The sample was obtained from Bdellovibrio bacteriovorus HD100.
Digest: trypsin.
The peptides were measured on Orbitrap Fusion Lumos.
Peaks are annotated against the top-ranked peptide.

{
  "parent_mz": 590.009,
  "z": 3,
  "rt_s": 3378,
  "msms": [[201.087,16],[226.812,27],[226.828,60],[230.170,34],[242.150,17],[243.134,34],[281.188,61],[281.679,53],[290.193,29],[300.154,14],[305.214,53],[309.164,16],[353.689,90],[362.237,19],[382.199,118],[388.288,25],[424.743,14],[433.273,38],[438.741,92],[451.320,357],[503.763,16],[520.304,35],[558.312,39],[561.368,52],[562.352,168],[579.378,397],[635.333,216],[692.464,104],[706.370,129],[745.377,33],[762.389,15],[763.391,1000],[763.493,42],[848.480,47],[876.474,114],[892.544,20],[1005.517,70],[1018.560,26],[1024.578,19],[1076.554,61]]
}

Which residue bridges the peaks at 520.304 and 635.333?
Between the peaks lies a gap of 115.029, matching aspartate (D), for which the residue mass is 115.027.

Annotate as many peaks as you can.
451.320 → y1
579.378 → y2
290.193 → y2++
692.464 → y3
763.493 → y4
892.544 → y5
362.237 → b1
433.273 → b2
520.304 → b3
635.333 → b4
706.370 → b5
763.391 → b6
876.474 → b7
1005.517 → b8
1076.554 → b9
561.368 → y2-H2O
562.352 → y2-NH3
281.679 → y2-NH3++
745.377 → b6-H2O
848.480 → a7
201.087 → int(EA)
242.150 → int(IQ)
243.134 → int(IE)
300.154 → int(GIE)
305.214 → whole tag

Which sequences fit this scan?
(+304.21)-GASDAGIEAIQK(+304.21) - high

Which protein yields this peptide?
Aspartate aminotransferase (aspC, Q6MQ59), residues 48 to 59.